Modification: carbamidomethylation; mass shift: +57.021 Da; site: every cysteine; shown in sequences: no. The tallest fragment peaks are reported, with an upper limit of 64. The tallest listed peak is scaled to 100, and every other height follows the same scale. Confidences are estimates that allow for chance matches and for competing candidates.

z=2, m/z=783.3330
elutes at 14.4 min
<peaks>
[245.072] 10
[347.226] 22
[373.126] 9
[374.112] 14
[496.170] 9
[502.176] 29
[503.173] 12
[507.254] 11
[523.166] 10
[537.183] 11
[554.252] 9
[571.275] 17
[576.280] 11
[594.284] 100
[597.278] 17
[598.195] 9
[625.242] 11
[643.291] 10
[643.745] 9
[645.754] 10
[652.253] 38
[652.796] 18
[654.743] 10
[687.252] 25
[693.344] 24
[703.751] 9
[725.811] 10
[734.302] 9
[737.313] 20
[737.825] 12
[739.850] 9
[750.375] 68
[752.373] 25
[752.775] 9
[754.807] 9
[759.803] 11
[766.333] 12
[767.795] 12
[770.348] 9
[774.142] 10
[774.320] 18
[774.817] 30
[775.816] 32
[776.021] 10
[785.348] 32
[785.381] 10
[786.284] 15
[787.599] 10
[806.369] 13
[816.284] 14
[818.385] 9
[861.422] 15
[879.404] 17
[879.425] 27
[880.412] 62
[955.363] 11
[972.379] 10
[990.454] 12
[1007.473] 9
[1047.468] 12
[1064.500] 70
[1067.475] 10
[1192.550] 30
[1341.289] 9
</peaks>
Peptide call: N[Deamidated]EEQGQEGVSCLSK - secure
Elemental formula: C61H100N18O28S
Intensity explained: 48%
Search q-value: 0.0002
Precursor neutral mass: 1564.651 Da
Fragment ions: 347.226 (y3) | 507.254 (y4) | 594.284 (y5) | 693.344 (y6) | 750.375 (y7) | 879.425 (y8) | 1007.473 (y9) | 1064.500 (y10) | 1192.550 (y11) | 725.811 (y13^2) | 245.072 (b2) | 374.112 (b3) | 502.176 (b4) | 687.252 (b6) | 816.284 (b7) | 972.379 (b9) | 576.280 (y5-H2O) | 990.454 (y9-NH3) | 1047.468 (y10-NH3) | 955.363 (b9-NH3) | 774.320 (precursor-H2O^2) | 774.817 (precursor-NH3^2)

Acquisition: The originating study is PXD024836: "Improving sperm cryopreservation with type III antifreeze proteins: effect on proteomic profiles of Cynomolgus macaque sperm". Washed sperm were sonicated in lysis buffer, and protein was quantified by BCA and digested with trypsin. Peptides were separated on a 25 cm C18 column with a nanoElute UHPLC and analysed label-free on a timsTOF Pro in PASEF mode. Experimental condition: organism: Macaca fascicularis; material: sperm. The protease used was trypsin. Instrument: timsTOF Pro.